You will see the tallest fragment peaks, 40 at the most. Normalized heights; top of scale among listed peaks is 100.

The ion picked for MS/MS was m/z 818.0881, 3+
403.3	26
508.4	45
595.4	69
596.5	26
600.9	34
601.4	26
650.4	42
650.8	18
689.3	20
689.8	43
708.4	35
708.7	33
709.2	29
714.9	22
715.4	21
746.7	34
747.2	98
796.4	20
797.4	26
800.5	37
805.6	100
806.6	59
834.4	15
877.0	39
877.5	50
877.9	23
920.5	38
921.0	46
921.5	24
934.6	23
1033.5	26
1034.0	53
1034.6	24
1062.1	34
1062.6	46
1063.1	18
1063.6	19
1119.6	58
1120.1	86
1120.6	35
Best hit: TLDGPESNPLEVHEEPLSGK(+304.21), almost certain
PTMs: a TMTpro tag on K20
Molecular formula: C100[13C]7H171N25[15N]2O38
Bonds covered: 12 of 19
From protein: Raftlin (RFTN1, Q14699)
Organism: Homo sapiens
Peak annotations: y5++ = 403.3, y2 = 508.4, y3 = 595.4, y3 M+1 = 596.5, y8++ = 600.9, y9++ = 650.4, y16+++ = 689.8, y4 or y17+++ = 708.4, y10++ = 714.9, y18+++ = 746.7, b8-H2O = 796.4, b8-NH3 = 797.4, y5 = 805.6, y5 M+1 = 806.6, y13++ = 877.0, y14++ = 920.5, y6 = 934.6, y16++ = 1034.0, y17++ = 1062.1, y18++ = 1119.6

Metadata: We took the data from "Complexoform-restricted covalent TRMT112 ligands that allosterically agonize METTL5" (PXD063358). The sample was taken from Homo sapiens. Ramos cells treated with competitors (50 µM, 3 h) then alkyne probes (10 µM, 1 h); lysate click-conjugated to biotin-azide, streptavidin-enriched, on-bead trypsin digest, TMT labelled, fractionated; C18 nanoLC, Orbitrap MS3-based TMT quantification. Recorded for this sample: strain: Ramos; material: cells; extract: streptavidin enrichment of probe-labelled proteins (protein-directed ABPP); method: TMT multiplex, MS3, Orbitrap; multiplexed conditions: DMSO or competitors FWG-1A, FWG-1B, FWG-2A, FWG-2B (50 µM, 3 h) followed by alkyne probes FWG-3A, FWG-3B, FWG-4A, FWG-4B (10 µM, 1 h); fraction: 03. The peptides result from digestion with trypsin. The fragmentation method was CID. MS2 resolution: low (0.5 m/z tolerance).